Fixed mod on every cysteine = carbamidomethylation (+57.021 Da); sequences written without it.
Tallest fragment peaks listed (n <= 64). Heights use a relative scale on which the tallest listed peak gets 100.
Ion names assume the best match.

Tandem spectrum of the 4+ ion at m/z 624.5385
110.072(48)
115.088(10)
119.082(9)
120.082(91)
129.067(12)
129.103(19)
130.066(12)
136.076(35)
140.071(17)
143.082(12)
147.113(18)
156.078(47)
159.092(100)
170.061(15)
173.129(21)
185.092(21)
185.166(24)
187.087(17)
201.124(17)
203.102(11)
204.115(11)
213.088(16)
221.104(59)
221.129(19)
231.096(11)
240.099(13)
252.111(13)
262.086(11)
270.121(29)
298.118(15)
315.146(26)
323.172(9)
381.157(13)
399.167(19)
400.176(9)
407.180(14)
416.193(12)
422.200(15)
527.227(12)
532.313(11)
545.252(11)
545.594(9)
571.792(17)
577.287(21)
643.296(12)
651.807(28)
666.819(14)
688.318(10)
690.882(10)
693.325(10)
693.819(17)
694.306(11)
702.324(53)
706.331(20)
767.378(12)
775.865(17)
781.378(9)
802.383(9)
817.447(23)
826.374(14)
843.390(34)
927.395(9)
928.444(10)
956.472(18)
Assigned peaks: y1 (156.078), y2 (270.121), y3 (407.180), y5 (577.287), y6 (706.331), y7 (843.390), y7²⁺ (422.200), y8 (956.472), y10²⁺ (571.792), y11²⁺ (651.807), y12²⁺ (702.324), y13²⁺ (775.865), b2 (231.096), y2-H2O (252.111), y6-H2O (688.318), y11-NH3²⁺ (643.296), y12-H2O²⁺ (693.325), y12-NH3²⁺ (693.819), b2-H2O (213.088), b3-H2O (399.167), b4-H2O (527.227), b8-H2O (927.395), a2 (203.102), internal-TC (262.086), internal-WQ (315.146), internal-TWQ (416.193), Imm-H (110.072), Imm-F (120.082), Imm-W (159.092)
Hits:
- ETWQQGNTFTCSVLHEGLHNH [almost certain]
Molecular formula: C107H155N33O35S; Calculated monoisotopic mass: 2494.1084 Da; Precursor error: +6.6 ppm; Cleavages seen: 12 of 20; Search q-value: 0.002

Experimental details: The sample comes from Homo sapiens. The enzyme used for digestion was trypsin. Run on Q Exactive, fragmented with HCD.